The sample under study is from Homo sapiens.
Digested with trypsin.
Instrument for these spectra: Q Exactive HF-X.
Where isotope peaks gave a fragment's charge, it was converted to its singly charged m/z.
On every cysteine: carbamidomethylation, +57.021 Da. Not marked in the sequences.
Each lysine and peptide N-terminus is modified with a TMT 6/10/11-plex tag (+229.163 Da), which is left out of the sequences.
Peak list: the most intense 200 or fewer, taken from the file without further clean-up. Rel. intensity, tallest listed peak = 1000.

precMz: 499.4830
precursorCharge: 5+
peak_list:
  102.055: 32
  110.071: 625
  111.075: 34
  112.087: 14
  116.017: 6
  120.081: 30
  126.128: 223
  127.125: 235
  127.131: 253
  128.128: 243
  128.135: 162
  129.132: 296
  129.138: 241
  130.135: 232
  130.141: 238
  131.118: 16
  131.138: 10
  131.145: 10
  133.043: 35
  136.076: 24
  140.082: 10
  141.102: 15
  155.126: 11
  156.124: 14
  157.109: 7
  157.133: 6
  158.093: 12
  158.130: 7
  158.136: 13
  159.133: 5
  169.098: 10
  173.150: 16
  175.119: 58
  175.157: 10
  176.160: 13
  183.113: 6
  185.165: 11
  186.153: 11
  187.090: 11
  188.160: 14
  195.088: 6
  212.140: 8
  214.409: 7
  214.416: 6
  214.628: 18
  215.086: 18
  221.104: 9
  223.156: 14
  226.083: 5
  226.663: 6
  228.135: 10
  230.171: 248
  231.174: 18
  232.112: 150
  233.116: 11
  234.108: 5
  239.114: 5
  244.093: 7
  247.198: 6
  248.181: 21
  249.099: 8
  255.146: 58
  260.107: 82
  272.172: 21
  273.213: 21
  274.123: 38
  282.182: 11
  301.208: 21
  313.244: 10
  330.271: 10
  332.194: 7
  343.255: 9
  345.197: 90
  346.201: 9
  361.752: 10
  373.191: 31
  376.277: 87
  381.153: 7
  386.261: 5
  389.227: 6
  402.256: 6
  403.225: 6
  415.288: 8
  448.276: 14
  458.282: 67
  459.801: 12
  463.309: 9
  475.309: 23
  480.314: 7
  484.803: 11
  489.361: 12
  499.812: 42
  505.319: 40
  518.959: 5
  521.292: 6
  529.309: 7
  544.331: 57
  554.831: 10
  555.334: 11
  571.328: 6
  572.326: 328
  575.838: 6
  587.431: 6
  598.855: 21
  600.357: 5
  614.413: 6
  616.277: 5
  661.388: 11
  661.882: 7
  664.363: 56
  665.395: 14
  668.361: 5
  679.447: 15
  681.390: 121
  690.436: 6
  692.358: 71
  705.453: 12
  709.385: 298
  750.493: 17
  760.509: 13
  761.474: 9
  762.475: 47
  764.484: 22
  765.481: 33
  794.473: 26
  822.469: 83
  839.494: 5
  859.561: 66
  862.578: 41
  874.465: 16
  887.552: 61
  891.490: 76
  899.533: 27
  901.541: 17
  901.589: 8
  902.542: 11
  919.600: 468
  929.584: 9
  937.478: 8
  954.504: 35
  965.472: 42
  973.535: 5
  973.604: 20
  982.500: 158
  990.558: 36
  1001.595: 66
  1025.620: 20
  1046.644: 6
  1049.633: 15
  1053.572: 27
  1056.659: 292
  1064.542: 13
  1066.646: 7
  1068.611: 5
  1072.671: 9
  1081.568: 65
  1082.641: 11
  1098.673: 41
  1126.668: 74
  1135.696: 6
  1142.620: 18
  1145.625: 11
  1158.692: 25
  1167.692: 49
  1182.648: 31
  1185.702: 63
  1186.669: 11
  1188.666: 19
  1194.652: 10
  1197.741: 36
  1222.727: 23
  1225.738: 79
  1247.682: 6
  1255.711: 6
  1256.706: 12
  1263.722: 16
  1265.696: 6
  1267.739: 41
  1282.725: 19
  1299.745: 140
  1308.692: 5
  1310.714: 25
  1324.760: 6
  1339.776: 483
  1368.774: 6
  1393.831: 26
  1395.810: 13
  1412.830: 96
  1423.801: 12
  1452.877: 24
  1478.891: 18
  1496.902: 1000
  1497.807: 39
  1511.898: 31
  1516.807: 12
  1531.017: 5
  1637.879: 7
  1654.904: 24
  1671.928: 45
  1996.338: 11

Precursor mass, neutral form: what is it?
Take the m/z, subtract 1.00728, multiply what remains by 5, and you get 2492.379 Da.

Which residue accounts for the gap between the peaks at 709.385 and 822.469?
Observed difference: 113.084. Matching residue: leucine or isoleucine (L/I). Residue mass: 113.084.

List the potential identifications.
DLNHICVINEHGKEK
ID confidence: almost certain, 99%

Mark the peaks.
* 110.071 = immonium H
* 919.600 = y4+
* 572.326 = b3+
* 709.385 = b4+
* 129.132 = tag reporter
* 1056.659 = y5+
* 127.131 = tag reporter
* 230.171 = whole tag
* 128.128 = tag reporter
* 129.138 = tag reporter
* 130.141 = tag reporter
* 127.125 = tag reporter
* 130.135 = tag reporter
* 126.128 = tag reporter
* 128.135 = tag reporter
* 982.500 = b6+
* 232.112 = int. CV-CO
* 1299.745 = y7+
* 681.390 = a4+
* 1412.830 = y8+
* 345.197 = b1+
* 376.277 = y1+
* 822.469 = b5+
* 260.107 = int. CV
* 692.358 = b4-NH3+
* 458.282 = b2+
* 1081.568 = b7+
* 1185.702 = y6+
* 544.331 = a3+
* 1167.692 = y6-H2O+
* 1671.928 = y10+
* 965.472 = b6-NH3+
* 862.578 = y3+
* 505.319 = y2+
* 274.123 = int. IC
* 133.043 = immonium C(cam)
* 954.504 = a6+
* 111.075 = immonium H M+1
* 102.055 = immonium E
* 1511.898 = y9+
* 373.191 = int. ICV
* 1053.572 = a7+
* 794.473 = a5+
* 1654.904 = y10-NH3+
* 1282.725 = y7-NH3+
* 231.174 = whole tag M+1
* 1064.542 = b7-NH3+
* 1395.810 = y8-NH3+
* 233.116 = int. CV-CO M+1
* 228.135 = int. LN
* 131.138 = tag reporter
* 1194.652 = b8+
* 131.145 = tag reporter
* 346.201 = b1+ M+1
* 415.288 = int. GK
* 901.589 = y4-H2O+
* 244.093 = int. NE
* 381.153 = int. NEH
* 403.225 = b5-NH3++
* 195.088 = int. HG
* 1308.692 = b9+
* 226.083 = int. NE-H2O

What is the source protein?
Phosphoribosyltransferase domain-containing protein 1 (PRTFDC1, Q9NRG1), residues 208 to 222.

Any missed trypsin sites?
Missed cleavages: 1; C-terminal to K13.

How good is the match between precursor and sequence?
The expected m/z is 499.4828, making the error +0.3 ppm.

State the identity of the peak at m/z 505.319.
For m/z 505.319, the assignment is y2+: the last 2 residues (EK), charge 1+.